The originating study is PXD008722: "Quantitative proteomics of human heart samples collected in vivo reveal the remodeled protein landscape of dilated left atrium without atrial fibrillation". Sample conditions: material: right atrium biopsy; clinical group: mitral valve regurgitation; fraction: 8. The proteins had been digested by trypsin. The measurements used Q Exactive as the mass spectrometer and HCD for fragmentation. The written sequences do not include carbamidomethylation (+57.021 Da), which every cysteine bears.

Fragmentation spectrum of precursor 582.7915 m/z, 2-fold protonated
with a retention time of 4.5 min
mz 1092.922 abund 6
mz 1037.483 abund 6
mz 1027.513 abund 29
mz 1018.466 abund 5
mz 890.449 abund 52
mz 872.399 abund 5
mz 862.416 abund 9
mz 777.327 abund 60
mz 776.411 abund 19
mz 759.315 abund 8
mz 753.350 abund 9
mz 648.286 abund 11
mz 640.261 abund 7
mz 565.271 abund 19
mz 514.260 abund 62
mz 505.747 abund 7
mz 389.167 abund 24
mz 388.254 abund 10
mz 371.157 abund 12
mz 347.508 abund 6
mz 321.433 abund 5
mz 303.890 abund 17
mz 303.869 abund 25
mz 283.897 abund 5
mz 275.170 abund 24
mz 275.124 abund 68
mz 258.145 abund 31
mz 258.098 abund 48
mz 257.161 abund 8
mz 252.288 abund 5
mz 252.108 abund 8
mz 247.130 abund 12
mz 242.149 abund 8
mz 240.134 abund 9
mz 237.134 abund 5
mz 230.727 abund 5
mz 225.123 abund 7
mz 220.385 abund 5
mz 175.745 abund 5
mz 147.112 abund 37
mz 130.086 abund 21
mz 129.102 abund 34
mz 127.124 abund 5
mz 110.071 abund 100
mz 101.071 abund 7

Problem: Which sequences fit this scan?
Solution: HHNSTAELQK
How sure: 99%

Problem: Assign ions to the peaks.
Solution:
101.071,imm(Q)
110.071,imm(H)
129.102,y1-H2O
130.086,y1-NH3
147.112,y1
242.149,int(LQ)
247.130,a2
252.108,int(HN)
257.161,y2-H2O
258.145,y2-NH3
275.124,b2
275.170,y2
371.157,b3-H2O
388.254,y3
389.167,b3
505.747,y9-NH3++
514.260,y9++
648.286,b6
759.315,b7-H2O
776.411,y7
777.327,b7
872.399,b8-H2O
890.449,y8
1018.466,b9
1027.513,y9

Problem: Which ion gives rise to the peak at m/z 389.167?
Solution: m/z 389.167, ion b3, the first 3 residues (HHN), charge 1+.